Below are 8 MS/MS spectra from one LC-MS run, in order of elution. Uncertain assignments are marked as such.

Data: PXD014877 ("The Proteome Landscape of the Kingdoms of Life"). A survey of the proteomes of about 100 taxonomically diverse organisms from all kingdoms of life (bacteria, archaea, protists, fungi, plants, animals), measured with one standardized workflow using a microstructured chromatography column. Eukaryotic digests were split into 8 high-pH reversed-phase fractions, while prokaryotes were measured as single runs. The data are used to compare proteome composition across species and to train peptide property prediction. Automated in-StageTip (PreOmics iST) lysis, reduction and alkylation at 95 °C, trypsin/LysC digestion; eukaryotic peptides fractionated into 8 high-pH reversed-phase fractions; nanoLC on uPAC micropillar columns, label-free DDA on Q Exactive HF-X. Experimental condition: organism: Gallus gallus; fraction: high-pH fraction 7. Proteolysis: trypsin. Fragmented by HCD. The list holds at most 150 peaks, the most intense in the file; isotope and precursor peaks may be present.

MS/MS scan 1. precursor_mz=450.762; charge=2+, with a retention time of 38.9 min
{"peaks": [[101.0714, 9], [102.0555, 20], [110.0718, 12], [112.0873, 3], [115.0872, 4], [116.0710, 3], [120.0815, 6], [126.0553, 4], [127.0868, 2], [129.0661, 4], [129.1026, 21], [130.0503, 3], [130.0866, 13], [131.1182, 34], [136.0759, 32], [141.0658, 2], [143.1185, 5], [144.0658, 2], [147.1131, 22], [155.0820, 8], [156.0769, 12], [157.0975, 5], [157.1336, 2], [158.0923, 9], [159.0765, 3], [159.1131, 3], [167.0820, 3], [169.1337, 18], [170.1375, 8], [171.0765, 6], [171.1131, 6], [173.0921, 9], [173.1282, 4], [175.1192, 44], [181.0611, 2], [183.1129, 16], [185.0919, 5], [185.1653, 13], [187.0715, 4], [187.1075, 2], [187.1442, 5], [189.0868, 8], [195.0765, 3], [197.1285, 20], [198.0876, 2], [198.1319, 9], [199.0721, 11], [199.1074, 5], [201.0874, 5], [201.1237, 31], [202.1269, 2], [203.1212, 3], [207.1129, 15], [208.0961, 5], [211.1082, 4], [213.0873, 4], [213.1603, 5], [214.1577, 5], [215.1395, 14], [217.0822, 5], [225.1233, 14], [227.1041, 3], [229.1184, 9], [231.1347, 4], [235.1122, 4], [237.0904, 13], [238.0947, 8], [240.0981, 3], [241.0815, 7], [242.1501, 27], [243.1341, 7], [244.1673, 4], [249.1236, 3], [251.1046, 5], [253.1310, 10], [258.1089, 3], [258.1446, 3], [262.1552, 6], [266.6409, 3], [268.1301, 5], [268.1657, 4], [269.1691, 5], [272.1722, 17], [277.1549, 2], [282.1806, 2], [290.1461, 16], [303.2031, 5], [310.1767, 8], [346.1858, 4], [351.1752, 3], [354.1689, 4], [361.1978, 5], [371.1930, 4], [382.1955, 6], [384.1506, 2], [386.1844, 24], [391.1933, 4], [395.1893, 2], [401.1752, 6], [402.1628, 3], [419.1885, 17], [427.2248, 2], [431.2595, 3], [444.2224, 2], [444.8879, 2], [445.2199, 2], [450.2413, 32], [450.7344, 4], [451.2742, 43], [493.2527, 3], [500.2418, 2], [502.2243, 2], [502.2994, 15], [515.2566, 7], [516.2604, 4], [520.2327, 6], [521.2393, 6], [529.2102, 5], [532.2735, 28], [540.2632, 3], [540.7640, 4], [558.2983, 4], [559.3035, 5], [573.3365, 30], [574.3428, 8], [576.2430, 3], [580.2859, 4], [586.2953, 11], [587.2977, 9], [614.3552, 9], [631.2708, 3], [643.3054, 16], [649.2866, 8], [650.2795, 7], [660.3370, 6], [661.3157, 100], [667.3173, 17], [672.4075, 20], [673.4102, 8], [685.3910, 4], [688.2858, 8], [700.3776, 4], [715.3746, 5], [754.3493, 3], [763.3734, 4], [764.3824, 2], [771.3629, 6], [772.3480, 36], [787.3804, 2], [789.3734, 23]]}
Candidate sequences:
* EVVAAQGVK (confidence 80%)
* something unlisted (confidence 20%)
Assigned peaks:
Q immonium	101.07
a1	102.06
y1-H2O	129.10
y1-NH3	130.09
y1	147.11
a2	201.12
a2 isotope	202.13
b2-H2O	211.11
b2	229.12
y3	303.20
b3-H2O	310.18
y4	431.26
y5	502.30
y6	573.34
y6 isotope	574.34
y7	672.41
y7 isotope	673.41

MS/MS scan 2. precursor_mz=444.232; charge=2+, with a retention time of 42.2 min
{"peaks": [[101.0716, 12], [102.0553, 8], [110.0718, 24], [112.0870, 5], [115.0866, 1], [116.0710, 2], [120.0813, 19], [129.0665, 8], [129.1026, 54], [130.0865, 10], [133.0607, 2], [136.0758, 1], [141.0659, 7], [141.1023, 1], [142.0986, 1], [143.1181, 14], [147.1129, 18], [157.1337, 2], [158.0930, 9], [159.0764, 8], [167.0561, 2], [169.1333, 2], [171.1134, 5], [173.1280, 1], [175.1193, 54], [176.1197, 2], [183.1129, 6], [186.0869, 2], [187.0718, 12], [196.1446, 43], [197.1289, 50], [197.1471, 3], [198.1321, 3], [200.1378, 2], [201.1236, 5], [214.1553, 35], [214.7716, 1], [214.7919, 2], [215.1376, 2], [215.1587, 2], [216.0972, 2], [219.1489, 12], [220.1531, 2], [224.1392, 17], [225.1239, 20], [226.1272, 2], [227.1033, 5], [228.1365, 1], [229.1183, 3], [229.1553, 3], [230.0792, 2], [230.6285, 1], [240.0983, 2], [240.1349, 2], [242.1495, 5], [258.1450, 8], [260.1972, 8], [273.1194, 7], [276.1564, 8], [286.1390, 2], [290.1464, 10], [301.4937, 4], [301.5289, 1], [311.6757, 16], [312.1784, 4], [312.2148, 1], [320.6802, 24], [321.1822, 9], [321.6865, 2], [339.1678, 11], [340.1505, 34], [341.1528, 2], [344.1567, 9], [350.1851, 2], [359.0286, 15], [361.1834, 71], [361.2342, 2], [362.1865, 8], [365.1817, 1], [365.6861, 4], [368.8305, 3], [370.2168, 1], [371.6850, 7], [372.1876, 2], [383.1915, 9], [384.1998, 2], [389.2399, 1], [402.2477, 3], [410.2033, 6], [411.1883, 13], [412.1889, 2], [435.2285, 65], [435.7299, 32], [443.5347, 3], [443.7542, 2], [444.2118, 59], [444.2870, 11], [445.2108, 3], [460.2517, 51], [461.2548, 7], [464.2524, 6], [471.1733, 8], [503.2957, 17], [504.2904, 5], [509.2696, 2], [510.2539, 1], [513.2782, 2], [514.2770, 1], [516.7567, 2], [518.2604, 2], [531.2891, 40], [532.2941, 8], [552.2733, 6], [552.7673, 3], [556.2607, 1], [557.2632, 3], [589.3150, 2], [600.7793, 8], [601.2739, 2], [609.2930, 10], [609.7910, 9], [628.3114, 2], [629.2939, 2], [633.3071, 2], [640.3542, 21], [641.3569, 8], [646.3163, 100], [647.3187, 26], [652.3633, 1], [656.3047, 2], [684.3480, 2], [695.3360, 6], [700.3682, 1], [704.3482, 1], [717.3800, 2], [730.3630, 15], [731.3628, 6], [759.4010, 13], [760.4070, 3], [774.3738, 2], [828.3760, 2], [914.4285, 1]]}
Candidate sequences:
* QLDAVADR (confidence 99%)
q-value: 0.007
Assigned peaks:
a1	101.07
R-NH3 immonium	112.09
int(AV-CO)	143.12
y1-NH3	158.09
int(DA-CO)	159.08
int(AV)	171.11
y1	175.12
int(DA)	187.07
int(LD-CO)	201.12
a2	214.16
b2-H2O	224.14
b2-NH3	225.12
b2-NH3 isotope	226.13
int(LD)	229.12
y4(2+)	230.63
b2	242.15
y2-NH3	273.12
int(DAV)	286.14
y2	290.15
b3-H2O	339.17
b3-NH3	340.15
b3-NH3 isotope	341.15
y3-NH3	344.16
y3	361.18
y3 isotope	362.19
b4-H2O	410.20
b4-NH3	411.19
b4-NH3 isotope	412.19
p-H2O(2+)	435.23
p-H2O(2+) isotope	435.73
y4	460.25
y4 isotope	461.25
b5-H2O	509.27
b5-NH3	510.25
y5-H2O	513.28
y5-H2O isotope	514.28
y5	531.29
y5 isotope	532.29
y6-H2O	628.31
y6-NH3	629.29
y6	646.32
y6 isotope	647.32
b7-H2O	695.34
y7	759.40
y7 isotope	760.41

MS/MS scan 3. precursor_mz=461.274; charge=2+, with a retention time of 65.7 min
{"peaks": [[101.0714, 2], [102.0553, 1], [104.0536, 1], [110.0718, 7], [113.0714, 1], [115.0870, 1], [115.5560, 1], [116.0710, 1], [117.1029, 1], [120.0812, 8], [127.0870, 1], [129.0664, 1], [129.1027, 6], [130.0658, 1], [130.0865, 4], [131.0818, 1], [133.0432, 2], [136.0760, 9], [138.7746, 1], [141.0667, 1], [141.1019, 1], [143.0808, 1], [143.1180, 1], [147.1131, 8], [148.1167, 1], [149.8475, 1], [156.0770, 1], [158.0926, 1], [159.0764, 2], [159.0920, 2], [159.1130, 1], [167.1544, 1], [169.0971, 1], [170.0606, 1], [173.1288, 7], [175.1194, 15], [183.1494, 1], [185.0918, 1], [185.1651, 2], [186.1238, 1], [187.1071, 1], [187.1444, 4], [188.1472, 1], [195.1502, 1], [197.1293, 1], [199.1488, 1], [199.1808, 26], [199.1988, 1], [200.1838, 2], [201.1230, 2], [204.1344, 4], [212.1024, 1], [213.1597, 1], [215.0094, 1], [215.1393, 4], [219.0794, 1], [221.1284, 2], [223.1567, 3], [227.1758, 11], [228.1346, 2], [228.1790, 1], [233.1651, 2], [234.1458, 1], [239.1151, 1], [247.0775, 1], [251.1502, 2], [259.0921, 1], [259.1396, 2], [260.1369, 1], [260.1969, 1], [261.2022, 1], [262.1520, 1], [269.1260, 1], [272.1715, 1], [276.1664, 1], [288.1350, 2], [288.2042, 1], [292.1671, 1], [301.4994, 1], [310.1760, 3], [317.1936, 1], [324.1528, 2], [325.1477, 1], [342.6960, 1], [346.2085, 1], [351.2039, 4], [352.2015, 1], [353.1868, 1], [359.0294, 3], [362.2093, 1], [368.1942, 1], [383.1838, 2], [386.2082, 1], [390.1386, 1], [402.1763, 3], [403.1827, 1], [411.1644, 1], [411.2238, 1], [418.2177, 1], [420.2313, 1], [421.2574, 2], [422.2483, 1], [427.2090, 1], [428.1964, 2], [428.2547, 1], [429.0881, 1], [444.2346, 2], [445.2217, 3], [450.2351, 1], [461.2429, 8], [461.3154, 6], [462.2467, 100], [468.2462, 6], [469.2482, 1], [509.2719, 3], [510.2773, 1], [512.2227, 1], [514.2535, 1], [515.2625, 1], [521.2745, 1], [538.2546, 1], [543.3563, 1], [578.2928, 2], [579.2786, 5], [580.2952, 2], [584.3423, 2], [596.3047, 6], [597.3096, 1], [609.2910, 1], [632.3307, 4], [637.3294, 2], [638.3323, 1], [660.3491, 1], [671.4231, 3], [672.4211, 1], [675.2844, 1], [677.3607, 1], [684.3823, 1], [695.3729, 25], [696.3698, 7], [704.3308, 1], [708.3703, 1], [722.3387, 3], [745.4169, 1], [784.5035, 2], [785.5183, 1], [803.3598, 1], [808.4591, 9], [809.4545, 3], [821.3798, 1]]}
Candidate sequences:
* LLVQGTYK (confidence 99%)
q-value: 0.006
Assigned peaks:
Q immonium	101.07
y1-H2O	129.10
y1-NH3	130.09
int(GT-CO)	131.08
Y immonium	136.08
int(GT-H2O)	141.07
y1	147.11
y1 isotope	148.12
int(GT)	159.08
int(LV-CO)	185.17
a2	199.18
a2 isotope	200.18
int(LV)	213.16
b2	227.18
int(VQ)	228.13
b2 isotope	228.18
y2-H2O	292.17
y2	310.18
y3	411.22
y4-H2O	450.24
y4	468.25
y4 isotope	469.25
y5-H2O	578.29
y5-NH3	579.28
y5	596.30
y5 isotope	597.31
y6-H2O	677.36
y6	695.37
y6 isotope	696.37
y7	808.46
Apparently also in the isolation window: YTHIC(cam)AGASAFGK [z=3] - y2 204.13, y3 351.20, b3 402.18, y5 509.27, b4 515.26, y7 637.33, y8 708.37

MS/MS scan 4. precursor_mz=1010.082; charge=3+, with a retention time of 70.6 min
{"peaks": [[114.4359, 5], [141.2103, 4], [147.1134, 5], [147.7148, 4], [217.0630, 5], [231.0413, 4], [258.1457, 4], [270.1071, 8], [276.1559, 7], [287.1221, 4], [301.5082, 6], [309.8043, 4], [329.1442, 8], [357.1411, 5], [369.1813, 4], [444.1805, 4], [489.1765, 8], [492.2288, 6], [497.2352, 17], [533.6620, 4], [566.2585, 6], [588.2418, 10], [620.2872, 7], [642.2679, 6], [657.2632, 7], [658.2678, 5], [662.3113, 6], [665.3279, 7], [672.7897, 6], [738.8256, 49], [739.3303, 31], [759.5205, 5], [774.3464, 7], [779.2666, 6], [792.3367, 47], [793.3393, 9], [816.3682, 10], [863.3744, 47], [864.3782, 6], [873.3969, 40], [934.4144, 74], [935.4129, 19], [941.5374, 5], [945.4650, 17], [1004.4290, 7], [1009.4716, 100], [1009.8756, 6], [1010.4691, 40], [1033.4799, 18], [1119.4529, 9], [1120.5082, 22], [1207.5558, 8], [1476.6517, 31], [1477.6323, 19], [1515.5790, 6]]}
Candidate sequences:
* AEQC(cam)VSVSEC(cam)ASDEPGDSSVAAGDQSEEK (confidence 99%)
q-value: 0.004
Assigned peaks:
y1	147.11
y2-H2O	258.15
int(PGD)	270.11
y2	276.16
b3	329.14
int(PGDS)	357.14
b4	489.18
y4	492.23
b5	588.24
y5	620.29
b6-H2O	657.26
b6-H2O isotope	658.27
y15(2+)	738.83
y15(2+) isotope	739.33
b7	774.35
y7	792.34
y7 isotope	793.34
y8	863.37
y8 isotope	864.38
y9	934.41
y9 isotope	935.41
y10	1033.48
y22-NH3(2+)	1119.45
y11	1120.51
y12	1207.56
y15	1476.65

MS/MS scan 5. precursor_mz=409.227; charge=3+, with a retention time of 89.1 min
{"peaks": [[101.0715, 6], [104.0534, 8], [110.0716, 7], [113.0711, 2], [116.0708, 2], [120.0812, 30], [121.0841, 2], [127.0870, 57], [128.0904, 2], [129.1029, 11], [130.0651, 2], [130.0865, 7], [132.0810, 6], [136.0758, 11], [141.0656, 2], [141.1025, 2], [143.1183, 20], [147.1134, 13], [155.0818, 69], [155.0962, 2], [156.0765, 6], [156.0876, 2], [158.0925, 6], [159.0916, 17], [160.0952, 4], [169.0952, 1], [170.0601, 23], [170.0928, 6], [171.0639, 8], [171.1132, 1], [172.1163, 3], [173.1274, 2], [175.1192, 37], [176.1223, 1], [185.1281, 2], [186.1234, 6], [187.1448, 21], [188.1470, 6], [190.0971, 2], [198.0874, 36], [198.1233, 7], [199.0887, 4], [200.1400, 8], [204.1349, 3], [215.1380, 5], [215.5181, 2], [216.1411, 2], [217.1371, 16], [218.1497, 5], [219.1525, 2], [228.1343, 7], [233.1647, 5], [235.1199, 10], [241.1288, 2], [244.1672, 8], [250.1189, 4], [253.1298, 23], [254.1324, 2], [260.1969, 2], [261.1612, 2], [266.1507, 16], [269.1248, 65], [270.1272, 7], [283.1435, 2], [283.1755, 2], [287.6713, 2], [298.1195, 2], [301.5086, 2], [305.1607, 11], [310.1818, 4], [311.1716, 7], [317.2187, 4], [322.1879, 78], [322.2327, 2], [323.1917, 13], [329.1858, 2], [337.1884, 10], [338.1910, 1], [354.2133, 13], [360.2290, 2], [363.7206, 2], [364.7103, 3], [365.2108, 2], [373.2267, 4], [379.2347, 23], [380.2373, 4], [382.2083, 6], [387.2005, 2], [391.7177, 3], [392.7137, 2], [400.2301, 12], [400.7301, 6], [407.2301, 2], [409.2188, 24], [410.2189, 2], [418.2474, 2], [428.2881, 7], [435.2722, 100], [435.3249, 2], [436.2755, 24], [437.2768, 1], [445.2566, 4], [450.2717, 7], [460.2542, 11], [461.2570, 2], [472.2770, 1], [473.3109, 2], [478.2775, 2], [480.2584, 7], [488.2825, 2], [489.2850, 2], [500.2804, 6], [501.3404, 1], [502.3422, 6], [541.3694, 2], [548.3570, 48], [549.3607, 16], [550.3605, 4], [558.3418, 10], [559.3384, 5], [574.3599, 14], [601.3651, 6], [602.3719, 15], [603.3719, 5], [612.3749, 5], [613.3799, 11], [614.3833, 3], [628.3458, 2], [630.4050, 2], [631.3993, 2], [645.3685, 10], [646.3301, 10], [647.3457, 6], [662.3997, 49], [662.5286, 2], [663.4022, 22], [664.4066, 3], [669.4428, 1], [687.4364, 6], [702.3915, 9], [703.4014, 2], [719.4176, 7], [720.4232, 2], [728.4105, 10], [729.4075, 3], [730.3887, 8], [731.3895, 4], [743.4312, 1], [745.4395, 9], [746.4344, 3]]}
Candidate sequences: not identified

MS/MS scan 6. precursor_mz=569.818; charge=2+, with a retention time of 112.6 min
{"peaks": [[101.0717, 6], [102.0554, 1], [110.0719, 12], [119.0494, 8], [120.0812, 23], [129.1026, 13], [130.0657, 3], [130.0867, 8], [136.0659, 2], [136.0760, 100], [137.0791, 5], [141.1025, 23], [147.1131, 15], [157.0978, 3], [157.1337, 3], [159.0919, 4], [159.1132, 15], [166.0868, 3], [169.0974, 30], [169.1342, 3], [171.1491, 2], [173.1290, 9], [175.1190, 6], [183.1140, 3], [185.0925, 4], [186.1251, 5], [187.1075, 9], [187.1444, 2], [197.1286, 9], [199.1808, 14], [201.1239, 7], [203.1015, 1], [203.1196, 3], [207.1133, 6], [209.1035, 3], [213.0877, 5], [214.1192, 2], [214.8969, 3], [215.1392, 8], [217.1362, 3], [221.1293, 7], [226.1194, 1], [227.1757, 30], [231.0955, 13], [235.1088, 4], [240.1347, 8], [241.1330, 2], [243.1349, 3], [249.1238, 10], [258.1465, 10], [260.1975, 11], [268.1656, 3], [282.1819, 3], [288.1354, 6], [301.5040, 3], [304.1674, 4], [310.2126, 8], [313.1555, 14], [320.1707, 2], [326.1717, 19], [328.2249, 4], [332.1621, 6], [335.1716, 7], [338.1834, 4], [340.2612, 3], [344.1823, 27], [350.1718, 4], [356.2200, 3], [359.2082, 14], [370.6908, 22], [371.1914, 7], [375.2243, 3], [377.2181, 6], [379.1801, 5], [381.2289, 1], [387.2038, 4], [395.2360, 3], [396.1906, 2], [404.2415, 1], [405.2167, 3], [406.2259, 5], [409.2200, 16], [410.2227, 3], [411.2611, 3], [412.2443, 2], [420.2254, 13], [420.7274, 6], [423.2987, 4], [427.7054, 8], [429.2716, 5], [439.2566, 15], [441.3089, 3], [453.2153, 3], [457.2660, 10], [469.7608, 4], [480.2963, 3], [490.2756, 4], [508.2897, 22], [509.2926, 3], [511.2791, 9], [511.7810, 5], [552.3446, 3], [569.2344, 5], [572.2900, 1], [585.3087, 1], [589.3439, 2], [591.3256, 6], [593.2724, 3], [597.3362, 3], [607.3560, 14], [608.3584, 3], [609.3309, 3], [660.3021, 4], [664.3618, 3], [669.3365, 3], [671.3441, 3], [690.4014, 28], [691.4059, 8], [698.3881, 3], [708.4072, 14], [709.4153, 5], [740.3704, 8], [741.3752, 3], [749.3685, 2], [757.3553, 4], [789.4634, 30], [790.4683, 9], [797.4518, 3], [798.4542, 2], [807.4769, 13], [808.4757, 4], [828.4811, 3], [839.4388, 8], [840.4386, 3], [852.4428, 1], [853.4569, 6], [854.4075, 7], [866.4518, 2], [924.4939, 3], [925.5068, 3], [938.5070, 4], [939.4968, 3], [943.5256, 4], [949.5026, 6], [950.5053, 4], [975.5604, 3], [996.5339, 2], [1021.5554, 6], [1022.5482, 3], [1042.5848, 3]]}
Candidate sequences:
* SLVVPAYAYR (confidence 55%)
* something unlisted (confidence 45%)
Assigned peaks:
Y immonium	136.08
Y immonium isotope	137.08
a2	173.13
y1	175.12
b2-H2O	183.11
b2	201.12
int(VPA)	268.17
b3-H2O	282.18
y2-H2O	320.17
int(PAY)	332.16
y2	338.18
y6(2+)	370.69
y6(2+) isotope	371.19
y3	409.22
y3 isotope	410.22
y7(2+)	420.23
y7(2+) isotope	420.73
y8(2+)	469.76
y4	572.29
y6	740.37
y6 isotope	741.38
y7	839.44
y7 isotope	840.44
y8	938.51

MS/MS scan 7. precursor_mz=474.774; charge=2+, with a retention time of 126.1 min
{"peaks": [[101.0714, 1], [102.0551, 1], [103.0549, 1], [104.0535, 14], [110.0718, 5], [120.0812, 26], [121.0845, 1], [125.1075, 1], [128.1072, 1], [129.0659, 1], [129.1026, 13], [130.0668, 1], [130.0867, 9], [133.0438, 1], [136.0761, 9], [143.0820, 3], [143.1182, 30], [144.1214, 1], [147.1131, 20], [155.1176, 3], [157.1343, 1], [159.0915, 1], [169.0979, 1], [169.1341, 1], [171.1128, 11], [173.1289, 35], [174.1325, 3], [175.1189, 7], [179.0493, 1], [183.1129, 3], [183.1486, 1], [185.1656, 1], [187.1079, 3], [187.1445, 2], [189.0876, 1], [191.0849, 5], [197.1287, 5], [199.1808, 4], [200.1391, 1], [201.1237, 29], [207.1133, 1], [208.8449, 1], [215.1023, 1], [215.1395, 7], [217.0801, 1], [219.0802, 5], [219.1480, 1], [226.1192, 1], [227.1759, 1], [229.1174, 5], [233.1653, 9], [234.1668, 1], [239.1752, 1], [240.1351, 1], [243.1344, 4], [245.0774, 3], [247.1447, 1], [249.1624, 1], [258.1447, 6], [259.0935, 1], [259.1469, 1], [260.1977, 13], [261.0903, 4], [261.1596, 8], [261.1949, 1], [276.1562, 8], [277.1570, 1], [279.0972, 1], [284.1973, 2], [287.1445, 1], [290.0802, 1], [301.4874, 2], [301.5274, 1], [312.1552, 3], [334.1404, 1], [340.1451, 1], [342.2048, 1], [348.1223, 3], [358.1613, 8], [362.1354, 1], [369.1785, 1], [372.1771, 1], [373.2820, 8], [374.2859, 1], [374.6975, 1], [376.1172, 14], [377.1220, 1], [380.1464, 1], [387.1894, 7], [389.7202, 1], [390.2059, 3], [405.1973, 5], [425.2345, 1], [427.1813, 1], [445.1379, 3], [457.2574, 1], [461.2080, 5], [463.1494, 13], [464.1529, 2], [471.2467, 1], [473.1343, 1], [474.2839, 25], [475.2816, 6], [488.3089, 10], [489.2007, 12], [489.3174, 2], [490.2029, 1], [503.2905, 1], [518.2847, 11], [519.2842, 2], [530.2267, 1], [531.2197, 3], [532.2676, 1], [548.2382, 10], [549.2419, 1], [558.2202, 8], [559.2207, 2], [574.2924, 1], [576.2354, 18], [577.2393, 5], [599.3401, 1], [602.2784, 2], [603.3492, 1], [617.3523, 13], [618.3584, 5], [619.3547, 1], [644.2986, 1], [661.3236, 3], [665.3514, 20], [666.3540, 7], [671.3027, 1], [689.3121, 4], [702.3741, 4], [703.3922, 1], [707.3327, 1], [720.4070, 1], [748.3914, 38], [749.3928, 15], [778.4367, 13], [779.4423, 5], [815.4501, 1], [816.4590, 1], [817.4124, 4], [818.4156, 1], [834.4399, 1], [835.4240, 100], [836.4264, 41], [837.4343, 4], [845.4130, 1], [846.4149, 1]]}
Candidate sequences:
* GLLFIEEK (confidence 95%)
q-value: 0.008
Assigned peaks:
E immonium	102.06
F immonium	120.08
F immonium isotope	121.08
y1-H2O	129.10
y1-NH3	130.09
a2	143.12
a2 isotope	144.12
y1	147.11
b2	171.11
y2-H2O	258.14
y2-H2O isotope	259.15
y2	276.16
y2 isotope	277.16
b3	284.20
int(IEE)	372.18
y3-H2O	387.19
y6(2+)	389.72
int(FIE)	390.21
y3	405.20
int(LFIE)	503.29
y4	518.28
y4 isotope	519.28
y5	665.35
y5 isotope	666.35
y6	778.44
y6 isotope	779.44

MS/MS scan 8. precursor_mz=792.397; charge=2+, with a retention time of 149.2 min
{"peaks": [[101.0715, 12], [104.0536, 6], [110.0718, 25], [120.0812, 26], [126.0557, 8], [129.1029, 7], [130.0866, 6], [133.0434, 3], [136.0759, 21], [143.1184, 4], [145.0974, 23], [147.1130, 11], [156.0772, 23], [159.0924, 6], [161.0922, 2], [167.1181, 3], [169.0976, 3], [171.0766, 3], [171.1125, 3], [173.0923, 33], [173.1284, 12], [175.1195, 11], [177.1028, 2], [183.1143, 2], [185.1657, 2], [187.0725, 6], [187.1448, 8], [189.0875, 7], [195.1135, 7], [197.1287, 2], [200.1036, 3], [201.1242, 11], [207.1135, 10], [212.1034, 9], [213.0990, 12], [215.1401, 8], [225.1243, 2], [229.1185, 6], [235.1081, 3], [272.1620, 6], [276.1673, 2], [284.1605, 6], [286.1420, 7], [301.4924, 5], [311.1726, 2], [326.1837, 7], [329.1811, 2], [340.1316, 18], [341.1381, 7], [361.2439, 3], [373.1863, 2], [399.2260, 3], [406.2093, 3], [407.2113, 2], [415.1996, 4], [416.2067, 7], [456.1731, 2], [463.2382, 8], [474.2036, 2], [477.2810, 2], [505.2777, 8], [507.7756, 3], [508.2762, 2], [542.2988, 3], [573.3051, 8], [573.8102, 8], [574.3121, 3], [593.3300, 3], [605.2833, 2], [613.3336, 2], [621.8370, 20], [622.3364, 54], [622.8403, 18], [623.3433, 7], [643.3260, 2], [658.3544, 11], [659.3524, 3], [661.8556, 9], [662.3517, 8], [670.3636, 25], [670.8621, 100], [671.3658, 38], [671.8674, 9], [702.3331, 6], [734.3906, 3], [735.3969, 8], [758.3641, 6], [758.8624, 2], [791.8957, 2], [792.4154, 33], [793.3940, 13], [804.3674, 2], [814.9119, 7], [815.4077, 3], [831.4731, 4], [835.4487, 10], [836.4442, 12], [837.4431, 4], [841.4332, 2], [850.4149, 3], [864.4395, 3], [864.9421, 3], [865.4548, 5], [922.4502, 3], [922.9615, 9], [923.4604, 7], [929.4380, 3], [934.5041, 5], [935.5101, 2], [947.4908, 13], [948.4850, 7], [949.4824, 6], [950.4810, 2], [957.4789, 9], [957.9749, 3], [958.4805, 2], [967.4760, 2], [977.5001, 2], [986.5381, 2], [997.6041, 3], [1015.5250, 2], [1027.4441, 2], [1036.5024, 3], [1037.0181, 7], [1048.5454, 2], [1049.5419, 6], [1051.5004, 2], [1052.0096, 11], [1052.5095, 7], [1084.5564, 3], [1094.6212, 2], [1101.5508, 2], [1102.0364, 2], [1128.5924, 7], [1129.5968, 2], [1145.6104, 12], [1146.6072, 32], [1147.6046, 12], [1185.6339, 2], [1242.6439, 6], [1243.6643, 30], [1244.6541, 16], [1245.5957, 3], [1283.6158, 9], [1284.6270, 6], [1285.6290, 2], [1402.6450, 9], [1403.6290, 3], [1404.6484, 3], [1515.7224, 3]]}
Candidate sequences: no reliable match